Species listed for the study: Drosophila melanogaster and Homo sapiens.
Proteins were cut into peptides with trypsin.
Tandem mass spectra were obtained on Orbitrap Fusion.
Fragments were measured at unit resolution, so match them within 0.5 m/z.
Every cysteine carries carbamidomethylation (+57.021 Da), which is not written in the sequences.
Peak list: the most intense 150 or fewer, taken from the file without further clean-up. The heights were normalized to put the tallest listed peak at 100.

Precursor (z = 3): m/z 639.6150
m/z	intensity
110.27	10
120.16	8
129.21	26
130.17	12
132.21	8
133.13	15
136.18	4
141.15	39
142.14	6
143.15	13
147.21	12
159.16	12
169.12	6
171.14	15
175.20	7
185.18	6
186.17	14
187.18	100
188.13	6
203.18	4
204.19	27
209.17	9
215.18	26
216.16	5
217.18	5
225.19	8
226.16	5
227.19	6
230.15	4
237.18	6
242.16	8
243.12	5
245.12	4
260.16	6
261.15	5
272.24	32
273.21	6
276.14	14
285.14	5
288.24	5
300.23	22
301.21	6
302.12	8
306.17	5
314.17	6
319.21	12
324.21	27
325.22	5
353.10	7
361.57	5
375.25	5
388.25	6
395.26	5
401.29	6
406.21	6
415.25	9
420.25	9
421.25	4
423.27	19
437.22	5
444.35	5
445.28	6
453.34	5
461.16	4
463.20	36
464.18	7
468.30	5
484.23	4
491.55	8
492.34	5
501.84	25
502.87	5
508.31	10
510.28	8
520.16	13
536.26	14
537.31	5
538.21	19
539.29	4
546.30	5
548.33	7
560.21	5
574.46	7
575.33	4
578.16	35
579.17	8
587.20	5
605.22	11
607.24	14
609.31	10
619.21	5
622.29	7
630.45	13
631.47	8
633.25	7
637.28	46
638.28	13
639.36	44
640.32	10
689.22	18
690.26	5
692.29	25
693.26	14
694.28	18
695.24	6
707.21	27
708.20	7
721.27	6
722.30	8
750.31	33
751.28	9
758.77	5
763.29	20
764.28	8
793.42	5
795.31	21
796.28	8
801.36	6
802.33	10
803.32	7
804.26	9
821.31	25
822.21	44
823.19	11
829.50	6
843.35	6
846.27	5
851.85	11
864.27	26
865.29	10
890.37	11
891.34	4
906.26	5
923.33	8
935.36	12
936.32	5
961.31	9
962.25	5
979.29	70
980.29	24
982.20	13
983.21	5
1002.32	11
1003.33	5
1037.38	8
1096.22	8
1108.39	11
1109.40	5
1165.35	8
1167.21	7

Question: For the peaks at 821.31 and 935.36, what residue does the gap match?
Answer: It works out to 114.05, which fits asparagine (N) (residue mass 114.04).

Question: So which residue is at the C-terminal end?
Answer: It is lysine (K).

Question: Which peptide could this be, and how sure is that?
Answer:
1) DVVSHVIANCDEDGSDGK	0.99

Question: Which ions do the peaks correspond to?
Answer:
- a2, 187.18
- y2, 204.19
- b2, 215.18
- y3-17, 302.12
- b3, 314.17
- b6^2+ or y3, 319.21
- y4, 406.21
- y5, 463.20
- y5 isotope, 464.18
- y9^2+, 491.55
- b5-18, 520.16
- b5, 538.21
- b5 isotope, 539.29
- y6-18, 560.21
- y6, 578.16
- y6 isotope, 579.17
- a6, 609.31
- b6-18, 619.21
- b6, 637.28
- b6 isotope, 638.28
- y7-18, 689.22
- y7, 707.21
- y7 isotope, 708.20
- b7, 750.31
- b7 isotope, 751.28
- y14^2+, 758.77
- y15^2+, 802.33
- y8-18, 804.26
- b8, 821.31
- y8, 822.21
- y8 isotope, 823.19
- y16^2+, 851.85
- b9, 935.36
- b9 isotope, 936.32
- y9, 982.20
- y9 isotope, 983.21